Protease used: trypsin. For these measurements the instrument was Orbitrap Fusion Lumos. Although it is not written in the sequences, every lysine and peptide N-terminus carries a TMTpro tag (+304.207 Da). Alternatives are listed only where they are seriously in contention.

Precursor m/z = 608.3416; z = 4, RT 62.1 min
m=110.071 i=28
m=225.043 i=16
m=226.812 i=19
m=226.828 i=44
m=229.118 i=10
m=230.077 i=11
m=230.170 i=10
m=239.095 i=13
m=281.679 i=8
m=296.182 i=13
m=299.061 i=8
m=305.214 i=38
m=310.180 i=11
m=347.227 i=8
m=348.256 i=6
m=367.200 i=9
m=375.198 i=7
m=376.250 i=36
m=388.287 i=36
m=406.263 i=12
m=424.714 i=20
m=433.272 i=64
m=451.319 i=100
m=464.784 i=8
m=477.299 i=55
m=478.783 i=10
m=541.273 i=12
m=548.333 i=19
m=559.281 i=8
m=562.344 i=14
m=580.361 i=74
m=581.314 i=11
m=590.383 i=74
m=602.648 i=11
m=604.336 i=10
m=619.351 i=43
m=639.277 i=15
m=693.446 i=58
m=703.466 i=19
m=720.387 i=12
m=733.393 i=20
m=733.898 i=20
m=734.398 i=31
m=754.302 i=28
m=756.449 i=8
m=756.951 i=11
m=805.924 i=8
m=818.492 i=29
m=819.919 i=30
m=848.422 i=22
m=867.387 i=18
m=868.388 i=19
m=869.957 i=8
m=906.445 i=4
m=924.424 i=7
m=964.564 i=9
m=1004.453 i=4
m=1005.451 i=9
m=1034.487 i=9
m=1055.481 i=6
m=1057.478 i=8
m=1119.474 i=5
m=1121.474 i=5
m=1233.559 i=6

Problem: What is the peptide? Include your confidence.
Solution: AGWNDADKN(deam)GVLEK - 0.95

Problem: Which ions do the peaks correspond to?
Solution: 451.319 y1 | 580.361 y2 | 693.446 y3 | 347.227 y3(2+) | 964.564 y6 | 756.449 y8(2+) | 376.250 b1 | 433.272 b2 | 619.351 b3 | 733.393 b4 | 848.422 b5 | 1034.487 b7 | 733.898 b8(2+) | 819.919 b10(2+) | 281.679 y2-H2O(2+) | 348.256 a1 | 230.077 int(ND) | 548.333 int(DK) | 720.387 int(DKN(deam)G) | 734.398 int(DADK) | 305.214 cleaved tag | 756.951 y8(2+)+i